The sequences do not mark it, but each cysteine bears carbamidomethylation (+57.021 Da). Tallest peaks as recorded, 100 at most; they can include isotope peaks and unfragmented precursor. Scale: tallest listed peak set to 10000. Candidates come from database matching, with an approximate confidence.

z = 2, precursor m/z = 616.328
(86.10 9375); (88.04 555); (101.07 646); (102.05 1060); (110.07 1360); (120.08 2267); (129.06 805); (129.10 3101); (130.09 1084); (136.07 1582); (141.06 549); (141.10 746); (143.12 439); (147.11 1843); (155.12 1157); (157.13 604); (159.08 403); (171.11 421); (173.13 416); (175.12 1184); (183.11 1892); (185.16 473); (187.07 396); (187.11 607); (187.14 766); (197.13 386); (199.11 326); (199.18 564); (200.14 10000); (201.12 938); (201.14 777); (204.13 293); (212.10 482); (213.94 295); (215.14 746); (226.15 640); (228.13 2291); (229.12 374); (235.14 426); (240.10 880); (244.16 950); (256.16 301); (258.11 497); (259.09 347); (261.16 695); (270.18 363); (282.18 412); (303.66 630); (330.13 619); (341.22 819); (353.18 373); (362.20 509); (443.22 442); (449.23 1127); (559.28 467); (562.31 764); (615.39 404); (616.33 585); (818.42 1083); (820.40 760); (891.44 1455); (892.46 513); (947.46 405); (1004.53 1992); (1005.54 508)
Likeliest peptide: NILAEELSTNK (prob. 99%)
PTMs: none; Formula: C52H90N14O20; Backbone bonds with an ion: 8 of 10; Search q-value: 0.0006; Measured neutral mass: 1230.641 Da; Residues the ladder does not order: N1-I2
Peak labels: 86.10 (immonium L/I), 102.05 (immonium E), 129.10 (y1-H2O), 130.09 (y1-NH3), 147.11 (y1), 173.13 (int(LS-CO)), 183.11 (int(LS-H2O)), 200.14 (a2), 201.12 (int(LS)), 201.14 (a2 M+1), 228.13 (b2), 259.09 (int(EE)), 261.16 (y2), 330.13 (int(AEE)), 341.22 (b3), 362.20 (y3), 449.23 (y4), 562.31 (y5), 820.40 (y7), 891.44 (y8), 1004.53 (y9), 1005.54 (y9 M+1)

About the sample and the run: Species in the dataset: Caenorhabditis elegans and Homo sapiens. Digestion protease: trypsin. The instrument was Q Exactive HF, and the fragmentation method was HCD.